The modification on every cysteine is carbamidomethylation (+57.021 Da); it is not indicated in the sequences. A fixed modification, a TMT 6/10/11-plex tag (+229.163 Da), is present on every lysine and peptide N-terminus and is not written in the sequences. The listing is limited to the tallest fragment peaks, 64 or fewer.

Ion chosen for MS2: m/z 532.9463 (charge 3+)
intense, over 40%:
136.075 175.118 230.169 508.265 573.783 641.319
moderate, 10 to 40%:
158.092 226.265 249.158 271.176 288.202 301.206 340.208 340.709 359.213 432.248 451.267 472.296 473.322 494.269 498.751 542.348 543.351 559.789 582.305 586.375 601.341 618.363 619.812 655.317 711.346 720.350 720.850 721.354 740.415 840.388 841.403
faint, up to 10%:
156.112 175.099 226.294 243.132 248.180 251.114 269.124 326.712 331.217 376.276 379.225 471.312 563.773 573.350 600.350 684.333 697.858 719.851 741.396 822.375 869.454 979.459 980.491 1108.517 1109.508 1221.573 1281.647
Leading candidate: EIEREEMYIR
Estimated probability: 0.99
Modified residues: only the fixed ones; Monoisotopic mass: 1595.8180 Da; Error: -0.6 ppm; Source protein: Dedicator of cytokinesis protein 1 (DOCK1, Q14185); Organism: Homo sapiens; Precursor neutral mass: 1595.817 Da
Annotated peaks:
* 136.075 = imm. Y
* 158.092 = y1-NH3
* 175.118 = y1
* 230.169 = tag ion
* 243.132 = IE internal
* 271.176 = y2-NH3
* 288.202 = y2
* 331.217 = a1
* 359.213 = b1
* 379.225 = b4²⁺
* 451.267 = y3
* 472.296 = b2
* 498.751 = y7²⁺
* 508.265 = b6²⁺
* 573.350 = a3
* 573.783 = b7²⁺
* 582.305 = y4
* 601.341 = b3
* 619.812 = y9²⁺
* 655.317 = b8²⁺
* 711.346 = y5
* 740.415 = b4-NH3
* 822.375 = y6-H2O
* 840.388 = y6
* 869.454 = b5-NH3
* 979.459 = y7-NH3
* 1108.517 = y8-NH3
* 1221.573 = y9-NH3

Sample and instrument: Organism: Homo sapiens. Sample details: strain: SaOS-2; material: osteosarcoma cells; tmt mix: MST4 overexpression and empty vector control, three replicates each. Cleavage enzyme: trypsin. The instrument in this experiment was Orbitrap Fusion; ions were fragmented by HCD.